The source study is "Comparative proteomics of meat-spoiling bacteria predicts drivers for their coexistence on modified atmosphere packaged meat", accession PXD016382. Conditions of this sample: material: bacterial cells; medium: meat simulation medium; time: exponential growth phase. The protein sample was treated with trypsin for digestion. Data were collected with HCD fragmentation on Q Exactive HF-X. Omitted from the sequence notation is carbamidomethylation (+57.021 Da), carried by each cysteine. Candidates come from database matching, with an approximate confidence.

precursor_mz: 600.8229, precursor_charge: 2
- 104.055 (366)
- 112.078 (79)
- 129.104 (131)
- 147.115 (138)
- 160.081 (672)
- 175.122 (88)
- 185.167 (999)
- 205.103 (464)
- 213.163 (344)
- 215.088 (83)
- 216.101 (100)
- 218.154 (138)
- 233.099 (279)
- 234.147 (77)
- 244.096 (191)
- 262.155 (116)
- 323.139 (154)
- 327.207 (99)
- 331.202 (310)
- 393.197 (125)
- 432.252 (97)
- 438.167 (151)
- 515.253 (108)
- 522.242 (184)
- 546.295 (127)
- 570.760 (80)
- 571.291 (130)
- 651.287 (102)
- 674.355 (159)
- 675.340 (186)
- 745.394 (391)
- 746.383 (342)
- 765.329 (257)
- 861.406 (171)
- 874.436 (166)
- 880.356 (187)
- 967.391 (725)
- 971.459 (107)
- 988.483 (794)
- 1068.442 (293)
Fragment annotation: y1 +K at 147.12; y2 +S at 234.15; y3 +P at 331.20; y4 +T at 432.25; y5 +N at 546.30; y6 +Q at 674.36; y7 +A at 745.39; y8 +E at 874.44; y9 +N at 988.48; b2 +LV at 213.16; b3 +N at 327.21; y1-H2O at 129.10; y9-NH3 at 971.46; a2 at 185.17
Best hit: LVNEAQNTPSK
Probability correct: 0.99
Modified residues: none | Elemental formula: C50H85N15O19 | Monoisotopic mass: 1199.6146 Da | Error: +13.8 ppm | Backbone bonds with an ion: 9 of 10 | Taxon: Carnobacterium divergens | Observed mass: 1199.631 Da
Probable co-eluting peptide: MTSDNEEMSR, 2+, precursor 600.25. Ions: y1 at 175.12; b2 at 233.10; y2 at 262.16; y3 at 393.20; y4 at 522.24; y5 at 651.29; y6 at 765.33; y7 at 880.36; y8 at 967.39; y9 at 1068.44